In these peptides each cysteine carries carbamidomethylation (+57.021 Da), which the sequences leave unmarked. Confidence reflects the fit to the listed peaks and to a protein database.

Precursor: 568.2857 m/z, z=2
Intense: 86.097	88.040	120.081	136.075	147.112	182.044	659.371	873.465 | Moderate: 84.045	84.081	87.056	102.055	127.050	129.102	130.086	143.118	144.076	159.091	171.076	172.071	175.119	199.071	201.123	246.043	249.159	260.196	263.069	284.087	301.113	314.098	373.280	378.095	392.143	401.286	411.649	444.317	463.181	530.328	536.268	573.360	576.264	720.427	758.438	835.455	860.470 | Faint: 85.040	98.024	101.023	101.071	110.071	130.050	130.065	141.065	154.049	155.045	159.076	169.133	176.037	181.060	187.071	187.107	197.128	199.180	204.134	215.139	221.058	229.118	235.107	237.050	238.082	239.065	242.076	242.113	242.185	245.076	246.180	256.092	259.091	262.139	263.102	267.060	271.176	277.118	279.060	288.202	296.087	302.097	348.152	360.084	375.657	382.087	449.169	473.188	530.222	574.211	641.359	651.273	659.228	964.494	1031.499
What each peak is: 147.112 [y1 +K]; 260.196 [y2 +I]; 373.280 [y3 +L]; 444.317 [y4 +A]; 573.360 [y5 +E]; 720.427 [y6 +F]; 835.455 [y7 +D]; 964.494 [y8 +E]; 172.071 [b2 +NG]; 301.113 [b3 +E]; 129.102 [y1-H2O]; 130.086 [y1-NH3]; 242.185 [y2-H2O]; 155.045 [b2-NH3]; 284.087 [b3-NH3]; 87.056 [a1]; 144.076 [a2]; 302.097 [GED internal]; 348.152 [FEA internal]; 392.143 [EDF internal]; 449.169 [GEDF internal]; 463.181 [DFEA internal]; 84.045 [imm E-H2O]; 84.081 [imm K-NH3]; 86.097 [imm L/I]; 88.040 [imm D]; 102.055 [imm E]; 120.081 [imm F]
Best candidate: NGEDFEALIK (prob. 99%)
Modifications: none
Calculated mass: 1134.5557 Da
Error: +1.0 ppm
Explained intensity: 44%
Backbone bonds with an ion: 8 of 9
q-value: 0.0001
From protein: PpiC-type peptidyl-prolyl cis-trans isomerase (Cthe_0555, A3DCW2)
Protein positions: 297-306
Probable co-eluting peptide: DM[Oxidation]DVEELLR, charge 2, m/z 568.27; its peaks: 175.119 [y1]; 263.069 [b2]; 288.202 [y2]; 378.095 [b3]; 401.286 [y3]; 530.328 [y4]; 659.371 [y5]; 758.438 [y6]; 873.465 [y7]

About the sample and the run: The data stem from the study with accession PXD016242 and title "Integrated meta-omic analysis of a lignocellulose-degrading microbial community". Sample details: organism: SEM1b microbial consortium (Ruminiclostridium thermocellum, Coprothermobacter proteolyticus, Methanothermobacter thermautotrophicus and others); material: cells from culture; medium: spruce cellulose medium; time: 18 h. Proteolysis was carried out with trypsin. Instrument: Q Exactive; fragmentation: HCD.